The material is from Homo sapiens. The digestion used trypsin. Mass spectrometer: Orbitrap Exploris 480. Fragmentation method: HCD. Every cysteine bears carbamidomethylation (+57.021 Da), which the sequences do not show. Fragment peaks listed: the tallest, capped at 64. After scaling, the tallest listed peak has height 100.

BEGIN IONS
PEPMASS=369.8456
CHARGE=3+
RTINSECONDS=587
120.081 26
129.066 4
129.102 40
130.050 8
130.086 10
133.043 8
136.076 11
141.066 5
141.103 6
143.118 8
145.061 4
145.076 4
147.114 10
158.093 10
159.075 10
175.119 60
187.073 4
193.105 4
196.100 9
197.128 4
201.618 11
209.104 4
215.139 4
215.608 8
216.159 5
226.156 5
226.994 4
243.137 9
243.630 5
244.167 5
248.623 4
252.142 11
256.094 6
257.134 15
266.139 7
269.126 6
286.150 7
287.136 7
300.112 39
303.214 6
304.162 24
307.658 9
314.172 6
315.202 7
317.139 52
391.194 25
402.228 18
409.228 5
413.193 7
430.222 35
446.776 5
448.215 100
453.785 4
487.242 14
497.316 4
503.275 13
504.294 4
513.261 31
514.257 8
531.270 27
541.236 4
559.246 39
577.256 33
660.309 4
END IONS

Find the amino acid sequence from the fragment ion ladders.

Precursor (3+) at m/z 369.8456: neutral mass 1106.515 Da.

From a start of water plus a proton (19.018), the y ions read from the C-terminal end:
y1 175.119: +156.101 = R
y2 304.162: +129.043 = E
y3 391.194: +87.032 = S
y4 448.215: +57.021 = G
y5 577.256: +129.041 = E
Difference between MH+ and the last y ion: 530.27 = residues left unassigned

With a proton (1.007) as the starting point, the b ladder from the N-terminus reads:
b2 317.139: +316.132 = maybe C(+57.02) + R; order not shown
b3 430.222: +113.083 = L/I
b4 531.270: +101.048 = T
b5 660.309: +129.039 = E

The steps fix [gap 316.132]LTEGSER, where a mass stands for residues that they leave open. Leu and Ile weigh the same, so both are written L.

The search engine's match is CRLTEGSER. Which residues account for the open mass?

The gap of 316.132 is C[Carbamidomethyl]R, calculated 316.132.
Calculated mass 1106.514 Da; observed 1106.515 Da.

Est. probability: 99%
Marked peaks: 133.043: a1, 145.061: GS internal, 158.093: y1-NH3, 159.075: b2++, 175.119: y1, 187.073: EG internal, 196.100: y3++, 197.128: LT-H2O internal, 215.139: LT internal, 215.608: y4-H2O++, 257.134: b4-H2O++, 266.139: b4++, 286.150: y2-H2O, 287.136: y2-NH3, 300.112: b2-NH3, 304.162: y2, 317.139: b2, 391.194: y3, 402.228: a3, 413.193: b3-NH3, 430.222: b3, 448.215: y4, 503.275: a4, 513.261: b4-H2O, 531.270: b4, 559.246: y5-H2O, 577.256: y5, 660.309: b5